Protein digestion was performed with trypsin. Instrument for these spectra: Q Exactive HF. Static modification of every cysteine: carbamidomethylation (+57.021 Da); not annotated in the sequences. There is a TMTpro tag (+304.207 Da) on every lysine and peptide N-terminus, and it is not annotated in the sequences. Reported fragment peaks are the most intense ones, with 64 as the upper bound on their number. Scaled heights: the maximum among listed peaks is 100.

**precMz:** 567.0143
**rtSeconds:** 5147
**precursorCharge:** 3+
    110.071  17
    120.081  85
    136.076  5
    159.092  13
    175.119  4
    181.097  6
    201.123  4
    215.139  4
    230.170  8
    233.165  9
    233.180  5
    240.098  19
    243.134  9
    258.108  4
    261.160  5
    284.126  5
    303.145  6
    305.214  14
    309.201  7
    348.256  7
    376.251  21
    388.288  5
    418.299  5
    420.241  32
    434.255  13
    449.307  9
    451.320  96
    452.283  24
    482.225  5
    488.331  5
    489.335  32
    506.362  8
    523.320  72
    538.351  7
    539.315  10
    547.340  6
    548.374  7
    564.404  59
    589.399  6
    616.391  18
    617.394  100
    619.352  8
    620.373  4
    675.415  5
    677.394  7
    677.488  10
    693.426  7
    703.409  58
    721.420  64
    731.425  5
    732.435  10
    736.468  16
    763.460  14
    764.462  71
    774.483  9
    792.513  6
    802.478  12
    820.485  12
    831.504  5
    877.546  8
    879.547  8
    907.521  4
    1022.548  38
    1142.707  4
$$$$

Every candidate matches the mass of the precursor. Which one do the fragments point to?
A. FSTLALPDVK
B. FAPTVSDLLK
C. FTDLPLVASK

Final answer: B, FAPTVSDLLK.

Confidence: firm, 99%
Annotated peaks: {"120.081": "Imm-F", "201.123": "internal-TV", "305.214": "tag ion", "451.320": "y1", "452.283": "b1", "523.320": "b2", "564.404": "y2", "620.373": "b3", "677.488": "y3", "693.426": "a4", "703.409": "b4-18", "721.420": "b4", "792.513": "y4", "802.478": "b5-18", "820.485": "b5", "879.547": "y5", "907.521": "b6", "1022.548": "b7"}